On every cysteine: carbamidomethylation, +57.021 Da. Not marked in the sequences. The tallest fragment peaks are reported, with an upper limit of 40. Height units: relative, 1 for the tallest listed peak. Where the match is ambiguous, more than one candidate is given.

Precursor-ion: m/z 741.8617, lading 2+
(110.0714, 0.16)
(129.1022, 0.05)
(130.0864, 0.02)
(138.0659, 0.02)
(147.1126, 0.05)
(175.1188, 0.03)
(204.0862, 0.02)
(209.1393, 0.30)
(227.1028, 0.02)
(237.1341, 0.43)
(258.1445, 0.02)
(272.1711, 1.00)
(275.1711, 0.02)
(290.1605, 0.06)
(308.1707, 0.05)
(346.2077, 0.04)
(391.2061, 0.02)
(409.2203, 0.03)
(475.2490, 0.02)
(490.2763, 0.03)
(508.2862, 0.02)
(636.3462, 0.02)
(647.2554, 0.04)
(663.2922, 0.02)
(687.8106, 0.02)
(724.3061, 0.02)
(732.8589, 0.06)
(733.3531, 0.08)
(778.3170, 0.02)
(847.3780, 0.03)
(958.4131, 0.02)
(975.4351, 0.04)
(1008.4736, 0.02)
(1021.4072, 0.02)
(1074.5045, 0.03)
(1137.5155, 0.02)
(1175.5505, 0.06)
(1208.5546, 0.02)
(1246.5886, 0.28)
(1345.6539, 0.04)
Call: HVATVQNEEEAQK (confident)
Calculated monoisotopic mass: 1481.7110 Da | Bonds covered: 10 of 12 | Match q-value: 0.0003 | Neutral mass: 1481.709 Da
Annotated peaks:
110.0714  imm H
129.1022  y_1-H2O
130.0864  y_1-NH3
147.1126  y_1
209.1393  a_2
237.1341  b_2
258.1445  y_2-NH3
275.1711  y_2
290.1605  b_3-H2O
308.1707  b_3
346.2077  y_3
391.2061  b_4-H2O
409.2203  b_4
475.2490  y_4
490.2763  b_5-H2O
508.2862  b_5
636.3462  b_6
732.8589  p-H2O^2
733.3531  p-NH3^2
847.3780  y_7
958.4131  y_8-NH3
975.4351  y_8
1008.4736  b_9
1074.5045  y_9
1137.5155  b_10
1175.5505  y_10
1208.5546  b_11
1246.5886  y_11
1345.6539  y_12

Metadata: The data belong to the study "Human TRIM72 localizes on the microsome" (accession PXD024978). Taxon: Homo sapiens. Protein cleavage by trypsin. Note that the data were acquired on Q Exactive with HCD fragmentation.